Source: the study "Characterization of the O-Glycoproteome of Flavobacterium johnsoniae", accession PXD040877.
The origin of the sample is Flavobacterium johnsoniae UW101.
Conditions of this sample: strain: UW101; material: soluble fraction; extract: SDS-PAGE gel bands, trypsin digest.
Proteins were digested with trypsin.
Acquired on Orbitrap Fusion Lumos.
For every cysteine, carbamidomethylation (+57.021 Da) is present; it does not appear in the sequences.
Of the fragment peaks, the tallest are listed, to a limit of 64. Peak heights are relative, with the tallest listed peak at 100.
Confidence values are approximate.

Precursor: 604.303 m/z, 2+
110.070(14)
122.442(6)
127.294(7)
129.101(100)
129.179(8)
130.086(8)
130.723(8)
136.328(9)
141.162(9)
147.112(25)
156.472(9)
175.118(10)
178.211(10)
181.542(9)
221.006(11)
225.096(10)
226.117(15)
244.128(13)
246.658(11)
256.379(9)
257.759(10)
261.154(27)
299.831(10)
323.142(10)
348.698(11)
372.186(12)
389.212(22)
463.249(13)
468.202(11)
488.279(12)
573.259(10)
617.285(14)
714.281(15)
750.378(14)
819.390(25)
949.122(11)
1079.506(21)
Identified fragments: {"y1-H2O": 129.101, "y1-NH3": 130.086, "y1": 147.112, "b2-NH3": 226.117, "y2-NH3": 244.128, "y2": 261.154, "y3-NH3": 372.186, "y3": 389.212, "y4": 488.279, "b5": 573.259, "y6": 750.378, "b7": 819.390, "y9": 1079.506}
Hits:
1. KNSQDFVQNK | 0.99
Mods: none
Explained intensity: 55%
Protein: Fructose-bisphosphate aldolase (Fjoh_1463, A5FJW7)
Protein positions: 239-248
Taxon: Flavobacterium johnsoniae
Measured neutral mass: 1206.591 Da
Termini: one end was not made by the enzyme